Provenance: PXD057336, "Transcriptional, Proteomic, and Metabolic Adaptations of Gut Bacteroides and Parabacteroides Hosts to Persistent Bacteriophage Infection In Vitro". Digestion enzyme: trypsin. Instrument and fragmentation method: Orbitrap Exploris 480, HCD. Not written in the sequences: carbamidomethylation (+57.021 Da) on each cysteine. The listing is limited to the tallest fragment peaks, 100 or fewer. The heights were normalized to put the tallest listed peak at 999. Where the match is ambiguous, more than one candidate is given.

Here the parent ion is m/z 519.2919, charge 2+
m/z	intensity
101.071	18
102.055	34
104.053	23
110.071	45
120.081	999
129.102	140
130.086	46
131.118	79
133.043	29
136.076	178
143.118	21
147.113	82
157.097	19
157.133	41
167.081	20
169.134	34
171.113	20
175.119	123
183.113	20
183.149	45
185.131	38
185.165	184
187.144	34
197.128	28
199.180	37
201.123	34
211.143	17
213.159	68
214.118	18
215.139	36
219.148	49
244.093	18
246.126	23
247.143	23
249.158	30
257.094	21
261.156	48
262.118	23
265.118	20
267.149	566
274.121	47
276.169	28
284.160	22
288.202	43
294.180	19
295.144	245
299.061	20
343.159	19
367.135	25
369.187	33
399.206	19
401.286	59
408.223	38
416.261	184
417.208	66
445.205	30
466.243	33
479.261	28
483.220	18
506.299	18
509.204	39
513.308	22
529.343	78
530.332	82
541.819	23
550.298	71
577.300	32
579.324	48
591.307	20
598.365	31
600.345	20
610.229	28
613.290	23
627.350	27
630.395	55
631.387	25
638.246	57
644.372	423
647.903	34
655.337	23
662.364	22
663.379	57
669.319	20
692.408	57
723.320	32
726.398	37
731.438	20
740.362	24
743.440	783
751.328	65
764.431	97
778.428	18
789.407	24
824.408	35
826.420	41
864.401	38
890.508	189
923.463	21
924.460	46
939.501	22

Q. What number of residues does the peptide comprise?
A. Residues: 8.

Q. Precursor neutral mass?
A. The m/z less the proton mass (1.00728), all multiplied by 2, is 1036.569 Da.

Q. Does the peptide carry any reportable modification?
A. Nope.

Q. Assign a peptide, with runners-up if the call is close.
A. FFVNEIIR
Probability: 0.99

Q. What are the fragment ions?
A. y1+ at 175.119, y2+ at 288.202, y3+ at 401.286, y4+ at 530.332, y5+ at 644.372, y6+ at 743.440, y7+ at 890.508, b2+ at 295.144, y4-NH3+ at 513.308, y5-NH3+ at 627.350, a2+ at 267.149, internal VN at 214.118, internal FV-CO at 219.148, internal NE at 244.093, internal FV at 247.143, internal VNE at 343.159, immonium E at 102.055, immonium F at 120.081

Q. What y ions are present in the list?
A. y1, y2, y3, y4, y5, y6 and y7.

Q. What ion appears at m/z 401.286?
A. The peak at m/z 401.286 is y3+: the last 3 residues (IIR), charge 1+.

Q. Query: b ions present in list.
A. b2.

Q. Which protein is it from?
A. GTPase Era (era, Q8A136, Bacteroides thetaiotaomicron), residues 186 to 193; the same sequence is also encoded elsewhere (other genes: 2).